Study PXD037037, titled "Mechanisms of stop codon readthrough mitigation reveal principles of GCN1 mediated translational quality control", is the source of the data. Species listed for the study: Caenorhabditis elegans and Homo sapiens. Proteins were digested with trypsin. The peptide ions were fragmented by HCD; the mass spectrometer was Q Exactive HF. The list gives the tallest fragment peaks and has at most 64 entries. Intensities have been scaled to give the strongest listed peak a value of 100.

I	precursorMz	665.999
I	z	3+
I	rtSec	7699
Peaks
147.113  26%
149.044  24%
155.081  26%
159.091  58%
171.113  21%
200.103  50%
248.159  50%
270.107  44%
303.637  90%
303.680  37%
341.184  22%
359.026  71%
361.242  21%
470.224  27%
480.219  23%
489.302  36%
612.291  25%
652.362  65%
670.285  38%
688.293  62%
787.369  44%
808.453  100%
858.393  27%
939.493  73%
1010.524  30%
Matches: {"PGDVTSMVAQAMGVYGALTK": "99%"}
Theoretical neutral mass: 1994.9805 Da | Explained intensity: 68% | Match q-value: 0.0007 | Protein match: Stomatin-like protein 2, mitochondrial (STOML2, Q9UJZ1) | Taxon: Homo sapiens | Observed mass: 1994.975 Da | Cleavage: one end was not made by the enzyme
Peak annotations: 147.113 y1, 155.081 b2, 171.113 int. VA, 200.103 int. AQ, 248.159 y2, 270.107 b3, 361.242 y3, 470.224 b5, 489.302 y5, 652.362 y6, 670.285 b7-H2O, 688.293 b7, 787.369 b8, 808.453 y8, 858.393 b9, 939.493 y9, 1010.524 y10